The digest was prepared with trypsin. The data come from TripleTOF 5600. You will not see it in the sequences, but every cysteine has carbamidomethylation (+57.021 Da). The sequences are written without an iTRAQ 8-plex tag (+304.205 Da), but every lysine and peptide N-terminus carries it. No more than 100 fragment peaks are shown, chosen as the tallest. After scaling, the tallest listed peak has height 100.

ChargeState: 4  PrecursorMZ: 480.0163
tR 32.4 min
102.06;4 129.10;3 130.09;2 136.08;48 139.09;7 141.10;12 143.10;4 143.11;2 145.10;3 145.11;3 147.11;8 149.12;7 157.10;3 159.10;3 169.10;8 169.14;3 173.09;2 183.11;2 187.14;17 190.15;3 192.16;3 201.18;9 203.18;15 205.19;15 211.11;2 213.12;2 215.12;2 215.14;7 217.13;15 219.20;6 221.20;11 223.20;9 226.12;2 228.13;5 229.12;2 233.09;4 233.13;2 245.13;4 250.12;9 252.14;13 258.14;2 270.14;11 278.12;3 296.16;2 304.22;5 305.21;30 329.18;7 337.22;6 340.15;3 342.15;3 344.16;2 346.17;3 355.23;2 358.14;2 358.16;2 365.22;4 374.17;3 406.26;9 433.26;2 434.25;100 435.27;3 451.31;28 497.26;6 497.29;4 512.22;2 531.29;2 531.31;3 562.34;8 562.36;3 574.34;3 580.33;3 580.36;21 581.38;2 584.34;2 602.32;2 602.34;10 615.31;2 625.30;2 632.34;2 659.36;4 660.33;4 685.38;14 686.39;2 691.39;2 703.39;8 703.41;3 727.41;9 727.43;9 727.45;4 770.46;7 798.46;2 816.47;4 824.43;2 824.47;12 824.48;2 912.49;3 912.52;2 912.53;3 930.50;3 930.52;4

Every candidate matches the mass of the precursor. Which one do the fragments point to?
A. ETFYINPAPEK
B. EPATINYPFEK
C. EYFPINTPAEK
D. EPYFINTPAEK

B; EPATINYPFEK.

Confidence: 99%
Marked peaks:
- 136.08: Imm-Y
- 270.14: PAT internal
- 305.21: whole tag
- 374.17: PFE internal
- 406.26: a1
- 434.25: b1
- 451.31: y1
- 531.31: b2
- 562.34: y2-H2O
- 574.34: a3
- 580.36: y2
- 584.34: b3-H2O
- 602.34: b3
- 660.33: PATINY internal
- 685.38: b4-H2O
- 703.39: b4
- 727.43: y3
- 798.46: b5-H2O
- 816.47: b5
- 824.48: y4
- 912.52: b6-H2O
- 930.52: b6